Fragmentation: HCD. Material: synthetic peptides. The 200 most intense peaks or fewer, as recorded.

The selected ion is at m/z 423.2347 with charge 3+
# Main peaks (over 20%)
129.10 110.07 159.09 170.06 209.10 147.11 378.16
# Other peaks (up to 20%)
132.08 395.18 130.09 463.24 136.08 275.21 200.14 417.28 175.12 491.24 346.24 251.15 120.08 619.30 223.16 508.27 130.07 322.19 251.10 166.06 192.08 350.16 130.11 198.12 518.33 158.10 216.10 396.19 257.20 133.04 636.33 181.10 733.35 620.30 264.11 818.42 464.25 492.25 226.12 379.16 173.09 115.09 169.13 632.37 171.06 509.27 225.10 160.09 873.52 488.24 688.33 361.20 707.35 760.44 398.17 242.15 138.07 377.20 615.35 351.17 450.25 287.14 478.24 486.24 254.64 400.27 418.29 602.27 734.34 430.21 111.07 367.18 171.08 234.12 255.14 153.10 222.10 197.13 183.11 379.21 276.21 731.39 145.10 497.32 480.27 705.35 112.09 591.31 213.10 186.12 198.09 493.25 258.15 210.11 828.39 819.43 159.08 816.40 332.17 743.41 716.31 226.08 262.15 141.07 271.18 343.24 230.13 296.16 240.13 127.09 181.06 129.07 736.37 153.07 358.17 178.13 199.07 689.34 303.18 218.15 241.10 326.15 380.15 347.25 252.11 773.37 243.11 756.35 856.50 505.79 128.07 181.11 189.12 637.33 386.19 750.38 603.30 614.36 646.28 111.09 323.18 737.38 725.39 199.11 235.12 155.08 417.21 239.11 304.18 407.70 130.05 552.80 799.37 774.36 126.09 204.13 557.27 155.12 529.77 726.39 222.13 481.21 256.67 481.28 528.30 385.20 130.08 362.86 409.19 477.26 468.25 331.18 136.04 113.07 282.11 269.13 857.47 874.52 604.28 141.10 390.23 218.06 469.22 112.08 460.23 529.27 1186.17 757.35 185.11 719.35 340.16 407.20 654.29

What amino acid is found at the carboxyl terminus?
Lysine [K].

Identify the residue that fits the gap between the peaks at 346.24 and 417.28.
The spacing comes out at 71.04. That corresponds to alanine (A), residue mass 71.04.

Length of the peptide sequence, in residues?
Number of residues: 11.

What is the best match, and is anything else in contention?
WAHIQNTAAKK (firm)

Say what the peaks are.
- immonium H, 110.07
- immonium H isotope, 111.07
- y1-H2O, 129.10
- y1-NH3, 130.09
- y1, 147.11
- immonium W, 159.09
- immonium W isotope, 160.09
- a2, 230.13
- b4 2+, 254.64
- y2-H2O, 257.20
- int(NTA-H2O), 269.13
- int(AAK), 271.18
- y2, 275.21
- y2 isotope, 276.21
- int(NTA), 287.14
- int(AHI), 322.19
- y3, 346.24
- y3 isotope, 347.25
- b6-NH3 2+, 367.18
- int(HIQ), 379.21
- b3, 395.18
- b3 isotope, 396.19
- b7-H2O 2+, 417.21
- y4, 417.28
- y4 isotope, 418.29
- int(AHIQ), 450.25
- a4, 480.27
- b9-H2O 2+, 488.24
- y9 2+, 505.79
- b4, 508.27
- b4 isotope, 509.27
- y5, 518.33
- y6-H2O, 614.36
- y6-NH3, 615.35
- b5-NH3, 619.30
- b5-NH3 isotope, 620.30
- y6, 632.37
- b5, 636.33
- b5 isotope, 637.33
- b6-NH3, 733.35
- y7-NH3, 743.41
- b6, 750.38
- y7, 760.44
- y8-NH3, 856.50
- y8, 873.52
- y8 isotope, 874.52

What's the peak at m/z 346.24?
The ion at m/z 346.24 is y3, corresponding to the last 3 residues (AKK), charge 1+.

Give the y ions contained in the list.
y1, y2, y3, y4, y5, y6, y7, y8 and y9.